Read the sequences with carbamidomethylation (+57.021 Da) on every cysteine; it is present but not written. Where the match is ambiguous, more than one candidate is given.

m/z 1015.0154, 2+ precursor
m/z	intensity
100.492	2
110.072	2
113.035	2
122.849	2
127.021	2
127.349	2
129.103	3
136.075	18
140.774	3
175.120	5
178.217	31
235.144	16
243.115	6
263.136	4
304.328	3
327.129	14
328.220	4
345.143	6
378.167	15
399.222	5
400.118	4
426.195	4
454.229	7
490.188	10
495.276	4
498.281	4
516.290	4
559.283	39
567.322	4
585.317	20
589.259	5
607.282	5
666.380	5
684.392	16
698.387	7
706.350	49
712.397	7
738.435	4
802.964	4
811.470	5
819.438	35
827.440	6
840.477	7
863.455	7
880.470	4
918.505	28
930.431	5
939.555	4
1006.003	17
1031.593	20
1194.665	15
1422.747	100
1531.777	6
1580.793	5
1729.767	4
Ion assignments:
136.08 imm Y
175.12 y1
235.14 a2
263.14 b2
345.14 internal-DAGT
378.17 b3
516.29 y9^2
559.28 y5
589.26 b6-H2O
607.28 b6
706.35 y6
819.44 y7
918.51 y8
1006.00 precursor-H2O^2
1031.59 y9
1194.67 y10
1422.75 y12
1580.79 y14
Proposed peptides:
- YVDAGTPMYLVIFPEGTR (prob. 90%)
Modifications: none | Chemical formula: C94H141N21O27S | Monoisotopic mass: 2028.0026 Da | Error: +6.7 ppm | Matched intensity: 63% | Observed mass: 2028.016 Da | Peptide ends: one end was not made by the enzyme | Residues whose order the peaks leave open: Y1-V2, G5-T6, P7-M8, P14-T17

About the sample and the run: Sample conditions: run type: standard; material: synthetic tryptic peptide pool. Note that the data were acquired on Orbitrap Fusion ETD with HCD fragmentation. Source: synthetic peptides.